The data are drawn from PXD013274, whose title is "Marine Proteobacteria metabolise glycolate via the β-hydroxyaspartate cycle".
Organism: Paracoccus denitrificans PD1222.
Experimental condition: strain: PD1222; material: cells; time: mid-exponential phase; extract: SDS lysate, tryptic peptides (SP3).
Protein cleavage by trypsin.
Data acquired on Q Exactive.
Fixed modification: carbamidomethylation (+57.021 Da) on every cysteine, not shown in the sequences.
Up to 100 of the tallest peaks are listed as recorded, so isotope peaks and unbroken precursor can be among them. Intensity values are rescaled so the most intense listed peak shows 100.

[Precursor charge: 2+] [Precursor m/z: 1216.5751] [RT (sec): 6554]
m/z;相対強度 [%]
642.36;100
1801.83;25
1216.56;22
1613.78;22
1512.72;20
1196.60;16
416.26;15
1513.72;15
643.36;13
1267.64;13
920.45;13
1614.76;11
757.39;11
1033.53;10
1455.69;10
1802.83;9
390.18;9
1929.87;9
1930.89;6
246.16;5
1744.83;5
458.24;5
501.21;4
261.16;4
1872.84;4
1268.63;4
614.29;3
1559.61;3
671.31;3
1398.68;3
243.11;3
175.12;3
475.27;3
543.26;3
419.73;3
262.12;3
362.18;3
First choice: IGANFGAGMTGGMAYLYDPEGLAR [99%]
Matched intensity: 86%
Backbone bonds with an ion: 17 of 23
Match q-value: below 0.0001
Species: Paracoccus denitrificans
Precursor neutral mass: 2431.136 Da
Order not shown by the fragments: I1-F5, P19-E20, G21-L22
What each peak is: 642.36 [y6] | 1801.83 [y17] | 1613.78 [y15] | 1512.72 [b16] | 1196.60 [y10] | 416.26 [y4] | 1513.72 [b16+i] | 643.36 [y6+i] | 1267.64 [y11] | 920.45 [b10] | 757.39 [y7] | 1033.53 [y9] | 1455.69 [y13] | 1802.83 [y17+i] | 390.18 [GANF internal] | 1929.87 [y19] | 1930.89 [y19+i] | 246.16 [y2] | 1744.83 [y16] | 1872.84 [y18] | 1268.63 [y11+i] | 614.29 [b7-NH3] | 671.31 [b8-NH3] | 1398.68 [y12] | 243.11 [GAN internal] | 175.12 [y1] | 543.26 [b6-NH3] | 262.12 [NF internal]